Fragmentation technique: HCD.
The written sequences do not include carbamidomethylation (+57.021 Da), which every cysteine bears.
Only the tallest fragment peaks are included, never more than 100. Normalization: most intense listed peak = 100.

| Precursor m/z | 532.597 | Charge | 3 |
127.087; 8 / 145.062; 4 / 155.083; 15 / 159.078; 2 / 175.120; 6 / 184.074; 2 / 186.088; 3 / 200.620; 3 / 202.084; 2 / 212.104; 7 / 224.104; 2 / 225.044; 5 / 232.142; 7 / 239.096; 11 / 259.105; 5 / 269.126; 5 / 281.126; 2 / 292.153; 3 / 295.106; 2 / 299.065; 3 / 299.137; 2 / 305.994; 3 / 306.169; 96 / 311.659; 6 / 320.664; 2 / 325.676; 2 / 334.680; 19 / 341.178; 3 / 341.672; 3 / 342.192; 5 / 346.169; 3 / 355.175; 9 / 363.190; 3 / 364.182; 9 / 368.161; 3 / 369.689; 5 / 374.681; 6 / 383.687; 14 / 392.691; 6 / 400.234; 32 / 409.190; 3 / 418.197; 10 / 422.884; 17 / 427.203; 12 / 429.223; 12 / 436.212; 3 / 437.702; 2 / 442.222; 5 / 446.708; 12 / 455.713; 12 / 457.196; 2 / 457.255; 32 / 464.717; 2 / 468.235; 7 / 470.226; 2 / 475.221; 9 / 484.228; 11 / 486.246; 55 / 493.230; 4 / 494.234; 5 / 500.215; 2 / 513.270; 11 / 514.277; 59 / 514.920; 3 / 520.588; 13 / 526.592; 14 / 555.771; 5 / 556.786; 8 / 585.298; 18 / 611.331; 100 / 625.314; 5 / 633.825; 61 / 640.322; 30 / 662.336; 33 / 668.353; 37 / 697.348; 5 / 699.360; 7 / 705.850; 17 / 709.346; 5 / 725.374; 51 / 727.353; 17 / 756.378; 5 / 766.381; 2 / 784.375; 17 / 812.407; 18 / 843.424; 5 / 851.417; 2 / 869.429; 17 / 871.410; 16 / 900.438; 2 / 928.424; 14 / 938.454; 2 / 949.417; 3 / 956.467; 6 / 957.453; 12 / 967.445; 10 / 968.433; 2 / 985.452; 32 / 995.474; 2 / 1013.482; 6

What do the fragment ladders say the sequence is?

The precursor, m/z 532.597 with charge state 3+, has neutral mass 1594.769 Da.

With water plus a proton (19.018) as the starting point, the y ladder from the C-terminus reads:
y1 175.120: +156.102 = R
y2 232.142: +57.022 = G
y4 400.234: +168.092 = a gap that fits A + P (order open)
y5 457.255: +57.021 = G
y6 514.277: +57.022 = G
y7 611.331: +97.054 = P
y8 668.353: +57.022 = G
y9 725.374: +57.021 = G
y10 812.407: +87.033 = S
y11 869.429: +57.022 = G
y12 956.467: +87.038 = S
y13 1013.482: +57.015 = G
What is left from the last y ion to MH+: 582.29 = a stretch that the mass alone does not identify

b-ion series, N-terminus onward, starting at 1.007 (a proton):
b(n) 342.192: +341.185 = a stretch that the mass alone does not identify
b(n) 429.223: +87.031 = S
b(n) 486.246: +57.023 = G
b(n) 640.322: +154.076 = a gap that fits G + P (order open)
b(n) 727.353: +87.031 = S
b(n) 784.375: +57.022 = G
b(n) 871.410: +87.035 = S
b(n) 928.424: +57.014 = G
b(n) 985.452: +57.028 = G

Joining the ladders at b 486.246 and y 1013.482: 97.06 = P

Reading, N- to C-terminus: [gap 341.185]SGPGSGSGGPGG[gap 168.092]GR (unresolved stretches are given as masses).

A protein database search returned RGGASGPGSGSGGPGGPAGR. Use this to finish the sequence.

RGGA accounts for the 341.185 gap (calc. 341.181).
PA accounts for the 168.092 gap (calc. 168.090).
Peptide mass: 1594.756 Da (calculated).

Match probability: 99%
Identified fragments:
| m/z | ion |
|---|---|
| 127.087 | internal-GP-CO |
| 145.062 | internal-SG |
| 155.083 | internal-GP |
| 159.078 | internal-AS |
| 175.120 | y1 |
| 184.074 | internal-GSG-H2O |
| 186.088 | internal-GGA |
| 200.620 | y4++ |
| 202.084 | internal-GSG |
| 212.104 | internal-GPG |
| 232.142 | y2 |
| 259.105 | internal-GSGG |
| 269.126 | internal-GGPG |
| 292.153 | b7++ |
| 299.137 | internal-SGPG |
| 306.169 | y7++ |
| 311.659 | b8-H2O++ |
| 320.664 | b8++ |
| 334.680 | y8++ |
| 342.192 | b4 |
| 355.175 | b9-H2O++ |
| 363.190 | y9++ |
| 364.182 | b9++ |
| 383.687 | b10-H2O++ |
| 392.691 | b10++ |
| 400.234 | y4 |
| 427.203 | b11-H2O++ |
| 429.223 | b5 |
| 436.212 | b11++ |
| 455.713 | b12-H2O++ |
| 457.255 | y5 |
| 464.717 | b12++ |
| 468.235 | b6-H2O |
| 470.226 | y12-NH3++ |
| 484.228 | b13-H2O++ |
| 486.246 | b6 |
| 493.230 | b13++ |
| 514.277 | y6 |
| 526.592 | precursor-H2O+++ |
| 555.771 | y14++ |
| 611.331 | y7 |
| 640.322 | b8 |
| 668.353 | y8 |
| 699.360 | a9 |
| 709.346 | b9-H2O |
| 725.374 | y9 |
| 727.353 | b9 |
| 756.378 | a10 |
| 784.375 | b10 |
| 812.407 | y10 |
| 851.417 | y11-H2O |
| 869.429 | y11 |
| 871.410 | b11 |
| 900.438 | a12 |
| 928.424 | b12 |
| 938.454 | y12-H2O |
| 956.467 | y12 |
| 957.453 | a13 |
| 967.445 | b13-H2O |
| 968.433 | b13-NH3 |
| 985.452 | b13 |
| 995.474 | y13-H2O |
| 1013.482 | y13 |